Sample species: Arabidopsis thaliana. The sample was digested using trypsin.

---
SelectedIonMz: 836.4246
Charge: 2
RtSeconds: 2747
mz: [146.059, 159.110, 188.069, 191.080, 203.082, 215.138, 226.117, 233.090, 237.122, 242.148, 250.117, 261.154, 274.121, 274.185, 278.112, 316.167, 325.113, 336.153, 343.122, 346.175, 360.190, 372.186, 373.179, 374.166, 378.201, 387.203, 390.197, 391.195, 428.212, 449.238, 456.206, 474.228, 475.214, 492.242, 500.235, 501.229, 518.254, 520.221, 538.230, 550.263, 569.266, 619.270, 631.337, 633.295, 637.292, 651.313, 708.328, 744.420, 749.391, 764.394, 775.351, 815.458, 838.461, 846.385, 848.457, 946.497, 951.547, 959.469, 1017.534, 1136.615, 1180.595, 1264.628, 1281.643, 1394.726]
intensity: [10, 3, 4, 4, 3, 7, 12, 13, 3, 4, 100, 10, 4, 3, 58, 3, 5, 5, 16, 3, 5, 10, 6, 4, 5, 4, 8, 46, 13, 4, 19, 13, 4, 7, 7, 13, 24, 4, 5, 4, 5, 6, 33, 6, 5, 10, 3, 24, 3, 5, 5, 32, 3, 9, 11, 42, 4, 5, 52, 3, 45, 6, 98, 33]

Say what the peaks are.
y2 +NK = 261.154, y3 +E = 390.197, y4 +Q = 518.254, y5 +L = 631.337, y6 +L = 744.420, y7 +A = 815.458, y8 +M = 946.497, y9 +A = 1017.534, y10 +Y = 1180.595, y11 +T = 1281.643, y12 +I = 1394.726, b2 +NY = 278.112, b3 +I = 391.195, b4 +T = 492.242, y3-H2O = 372.186, y4-NH3 = 501.229, b3-NH3 = 374.166, b4-H2O = 474.228, b4-NH3 = 475.214, b5-H2O = 637.292, b6-H2O = 708.328, b11-H2O = 1264.628, a2 = 250.117, internal AM = 203.082, internal IT = 215.138, internal LQ = 242.148, internal AMA = 274.121, internal MAL = 316.167, internal TYA = 336.153, internal YIT-H2O = 360.190, internal YIT = 378.201, internal AMAL = 387.203, internal ITYA = 449.238

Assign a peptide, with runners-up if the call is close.
* NYITYAMALLQENK: near certain, 99%

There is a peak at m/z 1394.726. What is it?
The ion y12 gives the peak at m/z 1394.726; it corresponds to the last 12 residues (ITYAMALLQENK), charge 1+.